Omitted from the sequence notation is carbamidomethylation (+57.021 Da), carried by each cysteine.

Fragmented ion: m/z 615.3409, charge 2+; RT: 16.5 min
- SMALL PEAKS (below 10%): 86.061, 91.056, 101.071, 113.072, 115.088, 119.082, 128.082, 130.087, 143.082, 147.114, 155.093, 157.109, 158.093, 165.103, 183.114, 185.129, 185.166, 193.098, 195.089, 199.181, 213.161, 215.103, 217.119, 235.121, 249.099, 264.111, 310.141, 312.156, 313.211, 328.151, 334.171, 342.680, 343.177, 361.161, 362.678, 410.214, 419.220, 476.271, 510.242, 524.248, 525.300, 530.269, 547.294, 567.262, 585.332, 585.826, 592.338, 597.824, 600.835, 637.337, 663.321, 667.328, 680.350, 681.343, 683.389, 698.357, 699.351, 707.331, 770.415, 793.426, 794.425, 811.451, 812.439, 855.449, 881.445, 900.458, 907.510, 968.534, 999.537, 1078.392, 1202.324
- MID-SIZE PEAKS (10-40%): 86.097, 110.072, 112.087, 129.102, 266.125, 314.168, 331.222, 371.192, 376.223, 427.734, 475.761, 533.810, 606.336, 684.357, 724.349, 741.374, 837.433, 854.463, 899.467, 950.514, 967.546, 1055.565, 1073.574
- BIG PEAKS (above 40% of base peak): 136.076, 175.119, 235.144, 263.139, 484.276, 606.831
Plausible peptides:
#1 YVIIGHSERR - weak, 50%
#2 YVILGHSERR - weak, 50%
These differ only by I and L, which have the same mass.
Observed mass: 1228.667 Da
Peaks accounted for for the leading candidate:
ion	m/z
y1+	175.119
y2+	331.222
y4+	547.294
y5+	684.357
y5++	342.680
y6+	741.374
y6++	371.192
y7+	854.463
y7++	427.734
y8+	967.546
y8++	484.276
y9++	533.810
b2+	263.139
b3+	376.223
b6+	683.389
b7+	770.415
b8+	899.467
b9+	1055.565
y1-H2O+	157.109
y1-NH3+	158.093
y2-H2O+	313.211
y4-NH3+	530.269
y5-NH3+	667.328
y5-NH3++	334.171
y6-NH3+	724.349
y6-NH3++	362.678
y7-NH3+	837.433
y7-NH3++	419.220
y8-NH3+	950.514
y8-NH3++	475.761
y9-NH3++	525.300
b8-H2O+	881.445
a2+	235.144
prec-H2O++	606.336
prec-NH3++	606.831
int. VI-CO	185.166
int. GH	195.089
int. VI	213.161
int. HSER	510.242
L/I immonium	86.097
H immonium	110.072
R-NH3 immonium	112.087
Y immonium	136.076

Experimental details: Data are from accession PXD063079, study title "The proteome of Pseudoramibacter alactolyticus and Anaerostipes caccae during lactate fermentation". The study's record names Anaerostipes caccae and Pseudoramibacter alactolyticus. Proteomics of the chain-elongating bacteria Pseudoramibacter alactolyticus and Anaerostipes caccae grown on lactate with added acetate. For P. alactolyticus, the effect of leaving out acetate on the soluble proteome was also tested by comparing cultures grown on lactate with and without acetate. Digestion protease: trypsin. The measurements used Q Exactive as the mass spectrometer and HCD for fragmentation.